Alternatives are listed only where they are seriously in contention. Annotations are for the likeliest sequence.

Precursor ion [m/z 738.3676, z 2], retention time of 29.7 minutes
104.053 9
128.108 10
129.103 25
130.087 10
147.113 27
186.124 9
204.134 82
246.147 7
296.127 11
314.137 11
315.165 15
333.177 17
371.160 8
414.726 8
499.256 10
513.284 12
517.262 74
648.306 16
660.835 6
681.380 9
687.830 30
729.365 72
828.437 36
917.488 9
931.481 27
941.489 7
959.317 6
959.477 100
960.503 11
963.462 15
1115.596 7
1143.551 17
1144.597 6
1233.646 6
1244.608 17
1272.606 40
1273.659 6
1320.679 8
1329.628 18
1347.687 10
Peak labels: [(959.477, "b8"), (204.134, "y2"), (517.262, "y5"), (729.365, "p-H2O++"), (1272.606, "b11"), (828.437, "b7"), (147.113, "y1"), (931.481, "a8"), (129.103, "y1-H2O"), (1329.628, "b12"), (1244.608, "a11"), (333.177, "y3"), (1143.551, "b10"), (648.306, "y6"), (315.165, "y3-H2O"), (963.462, "y9"), (513.284, "b4"), (314.137, "int(PSE)"), (499.256, "y5-H2O"), (130.087, "y1-NH3"), (128.108, "a1"), (186.124, "y2-H2O"), (104.053, "Imm-M"), (414.726, "b7++"), (371.160, "int(PSEG)")]
Potential peptides:
- [+42.0106]-LSNRPAFMPSEGK 50%
- [+42.0106]-ISNRPAFMPSEGK 50%

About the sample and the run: Species of origin: Homo sapiens. Proteins were cut into peptides with trypsin. Fragmentation used: HCD.